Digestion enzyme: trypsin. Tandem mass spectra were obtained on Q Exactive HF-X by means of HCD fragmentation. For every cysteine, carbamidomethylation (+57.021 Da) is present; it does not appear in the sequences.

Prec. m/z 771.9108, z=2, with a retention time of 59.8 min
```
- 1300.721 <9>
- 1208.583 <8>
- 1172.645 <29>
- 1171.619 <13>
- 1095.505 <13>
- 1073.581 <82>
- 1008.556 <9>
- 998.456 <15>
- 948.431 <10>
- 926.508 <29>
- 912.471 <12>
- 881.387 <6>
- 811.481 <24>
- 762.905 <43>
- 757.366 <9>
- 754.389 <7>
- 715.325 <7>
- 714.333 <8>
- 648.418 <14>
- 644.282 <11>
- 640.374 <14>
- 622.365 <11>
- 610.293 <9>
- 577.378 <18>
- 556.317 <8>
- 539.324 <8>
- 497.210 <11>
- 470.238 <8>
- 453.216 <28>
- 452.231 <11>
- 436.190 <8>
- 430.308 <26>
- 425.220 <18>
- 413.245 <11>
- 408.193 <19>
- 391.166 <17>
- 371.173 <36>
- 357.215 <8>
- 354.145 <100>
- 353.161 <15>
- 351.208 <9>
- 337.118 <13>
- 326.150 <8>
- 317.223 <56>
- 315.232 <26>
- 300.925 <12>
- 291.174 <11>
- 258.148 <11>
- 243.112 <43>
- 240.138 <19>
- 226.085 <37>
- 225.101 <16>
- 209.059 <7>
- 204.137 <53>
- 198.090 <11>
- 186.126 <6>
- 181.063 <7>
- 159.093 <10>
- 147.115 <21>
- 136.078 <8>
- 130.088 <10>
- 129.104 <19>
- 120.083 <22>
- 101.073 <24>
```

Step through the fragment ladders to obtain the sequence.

At charge 2+, a precursor m/z of 771.9108 gives a neutral mass of 1541.807 Da.

The y-ion series, read from the C-terminus, with a start of 19.018 (water plus a proton):
y1 147.115: +128.097 = K
y2 204.137: +57.022 = G
y3 317.223: +113.086 = L/I
y4 430.308: +113.085 = L/I
y5 577.378: +147.070 = F
y6 648.418: +71.040 = A
y7 811.481: +163.063 = Y
y8 926.508: +115.027 = D
y9 1073.581: +147.073 = F
y10 1172.645: +99.064 = V
y11 1300.721: +128.076 = Q
How far from the last y ion to MH+? 242.09 = possibly N + Q (order not shown)

The b ladder begins at 1.007 (a proton) and is read from the N-terminus:
b2 243.112: +242.105 = possibly N + Q (order not shown)
b3 371.173: +128.061 = Q
b4 470.238: +99.065 = V

Putting the steps together: [242.105]QVFDYAFLLGK. This is not a full sequence. L is written for L/I.

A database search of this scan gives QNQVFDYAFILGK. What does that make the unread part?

The gap of 242.105 is QN, calculated 242.102.
Total: 1541.788 Da calculated, 1541.807 Da from the precursor.

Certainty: 99%
Peak assignments: 354.145 -> b3-NH3, 1073.581 -> y9, 317.223 -> y3, 204.137 -> y2, 243.112 -> b2, 762.905 -> parent-H2O^2, 226.085 -> b2-NH3, 371.173 -> b3, 926.508 -> y8, 1172.645 -> y10, 453.216 -> b4-NH3, 430.308 -> y4, 811.481 -> y7, 101.073 -> a1, 120.083 -> imm. F, 147.115 -> y1, 129.104 -> y1-H2O, 577.378 -> y5, 225.101 -> b2-H2O, 353.161 -> b3-H2O, 648.418 -> y6, 1095.505 -> b9-H2O, 452.231 -> b4-H2O, 497.210 -> int. FDYA, 130.088 -> y1-NH3, 948.431 -> b8-H2O, 1300.721 -> y11, 1208.583 -> b10-H2O, 470.238 -> b4, 714.333 -> b6-H2O, 136.078 -> imm. Y, 186.126 -> y2-H2O